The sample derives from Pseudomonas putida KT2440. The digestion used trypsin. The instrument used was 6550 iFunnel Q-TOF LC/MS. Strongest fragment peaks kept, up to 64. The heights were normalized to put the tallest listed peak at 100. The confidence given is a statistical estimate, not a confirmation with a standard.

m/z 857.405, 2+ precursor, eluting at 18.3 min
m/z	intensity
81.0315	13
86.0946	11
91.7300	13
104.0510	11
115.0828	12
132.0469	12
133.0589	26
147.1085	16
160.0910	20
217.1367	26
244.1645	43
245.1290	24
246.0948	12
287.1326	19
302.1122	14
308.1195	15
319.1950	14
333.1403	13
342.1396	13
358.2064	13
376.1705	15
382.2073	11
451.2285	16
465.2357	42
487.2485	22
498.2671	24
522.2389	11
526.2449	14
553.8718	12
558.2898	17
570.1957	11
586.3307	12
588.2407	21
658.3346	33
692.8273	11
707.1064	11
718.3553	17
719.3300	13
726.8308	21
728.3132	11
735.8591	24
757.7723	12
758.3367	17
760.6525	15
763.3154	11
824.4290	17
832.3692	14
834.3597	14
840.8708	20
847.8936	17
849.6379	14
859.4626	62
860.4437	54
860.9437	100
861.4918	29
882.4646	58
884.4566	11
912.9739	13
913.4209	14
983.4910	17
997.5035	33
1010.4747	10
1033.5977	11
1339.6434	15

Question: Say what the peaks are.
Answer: 86.0946 (immonium L/I), 104.0510 (immonium M), 217.1367 (a_2), 244.1645 (y_2), 245.1290 (b_2), 358.2064 (y_3), 376.1705 (b_3), 487.2485 (y_4), 558.2898 (y_5), 832.3692 (b_7), 882.4646 (y_8)

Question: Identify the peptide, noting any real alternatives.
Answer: MLMNNLDPQVAENPK
Chance of being right: 90%